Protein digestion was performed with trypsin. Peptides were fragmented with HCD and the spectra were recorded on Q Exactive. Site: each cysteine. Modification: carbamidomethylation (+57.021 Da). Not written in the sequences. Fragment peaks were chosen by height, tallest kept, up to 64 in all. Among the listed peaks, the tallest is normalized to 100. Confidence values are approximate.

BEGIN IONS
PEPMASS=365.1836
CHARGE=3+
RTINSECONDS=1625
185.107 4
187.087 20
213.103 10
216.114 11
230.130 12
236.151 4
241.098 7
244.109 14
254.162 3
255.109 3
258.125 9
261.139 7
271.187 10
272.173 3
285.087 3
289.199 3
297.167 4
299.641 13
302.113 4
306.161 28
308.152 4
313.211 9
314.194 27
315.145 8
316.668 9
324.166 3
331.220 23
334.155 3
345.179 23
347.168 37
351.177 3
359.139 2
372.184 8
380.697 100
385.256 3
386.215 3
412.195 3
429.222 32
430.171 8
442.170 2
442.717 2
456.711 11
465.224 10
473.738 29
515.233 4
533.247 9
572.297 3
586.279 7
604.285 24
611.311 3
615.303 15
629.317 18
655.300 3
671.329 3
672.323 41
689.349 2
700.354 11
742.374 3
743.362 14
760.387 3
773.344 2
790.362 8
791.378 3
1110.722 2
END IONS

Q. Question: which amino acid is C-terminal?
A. The residue is arginine (R).

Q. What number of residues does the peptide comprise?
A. It has 8 residues.

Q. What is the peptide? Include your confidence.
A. FWAGWDRR
Probability correct: 99%

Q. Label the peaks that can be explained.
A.
216.114,GW-CO internal
230.130,WA-CO internal
244.109,GW internal
258.125,WA internal
302.113,WD internal
306.161,a2+
308.152,y4-NH3++
313.211,y2-H2O+
314.194,y2-NH3+
315.145,WAG internal
316.668,y4++
331.220,y2+
334.155,b2+
345.179,y5++
359.139,GWD internal
372.184,y6-NH3++
380.697,y6++
429.222,y3-NH3+
430.171,AGWD internal
465.224,y7-NH3++
473.738,y7++
615.303,y4-NH3+
672.323,y5-NH3+
689.349,y5+
742.374,y6-H2O+
743.362,y6-NH3+
760.387,y6+

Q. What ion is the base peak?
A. m/z 380.697 is y6++: the last 6 residues (AGWDRR), charge 2+.